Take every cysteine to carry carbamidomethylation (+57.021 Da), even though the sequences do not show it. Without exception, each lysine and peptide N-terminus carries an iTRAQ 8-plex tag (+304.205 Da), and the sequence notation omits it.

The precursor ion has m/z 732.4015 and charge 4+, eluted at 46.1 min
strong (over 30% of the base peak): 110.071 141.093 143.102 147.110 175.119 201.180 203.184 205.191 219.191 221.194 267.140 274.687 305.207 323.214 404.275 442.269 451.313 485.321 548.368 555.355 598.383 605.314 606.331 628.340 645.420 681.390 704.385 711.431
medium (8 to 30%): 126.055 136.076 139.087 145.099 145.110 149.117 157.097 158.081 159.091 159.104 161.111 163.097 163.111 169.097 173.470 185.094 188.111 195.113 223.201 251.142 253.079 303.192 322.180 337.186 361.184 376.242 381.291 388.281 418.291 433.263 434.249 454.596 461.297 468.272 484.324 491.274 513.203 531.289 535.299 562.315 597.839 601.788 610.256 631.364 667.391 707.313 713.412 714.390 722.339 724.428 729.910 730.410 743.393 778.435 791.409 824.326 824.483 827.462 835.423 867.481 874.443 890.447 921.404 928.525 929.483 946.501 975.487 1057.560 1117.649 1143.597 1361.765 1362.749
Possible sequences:
1. ETAHWKPPPWNDVDPPK (confidence 99%)
Chemical formula: C115[13C]21H204N33[15N]3O35; Mass error: -4.7 ppm; Cleavages seen: 11 of 16; Measured neutral mass: 2925.577 Da; Residues the ladder does not order: P9-D14
Interpreted peaks: Imm-H 110.07; Imm-W 159.09; y2++ 274.69; y3++ 323.21; b1 434.25; y1 451.31; b6+++ 454.60; internal PWND 513.20; b2 535.30; y2 548.37; b3 606.33; internal PPWND 610.26; y3 645.42; b6++ 681.39; internal PPPWND 707.31; b7++ 729.91; b7++ iso1 730.41; b4 743.39; b8++ 778.44; b5 929.48; b6 1361.77

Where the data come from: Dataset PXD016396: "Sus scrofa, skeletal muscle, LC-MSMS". Sample species: Sus scrofa domesticus. Conditions of this sample: run type: fraction series; strain: Duroc x Landrace x Large White crossbred; material: longissimus dorsi skeletal muscle; multiplexed diets: control (1.31% lysine), lysine deficiency (0.83% lysine), lysine rescue, pooled reference; fraction: 14. Protein cleavage by trypsin. The mass spectrometer used was Orbitrap Fusion, with HCD as the fragmentation method.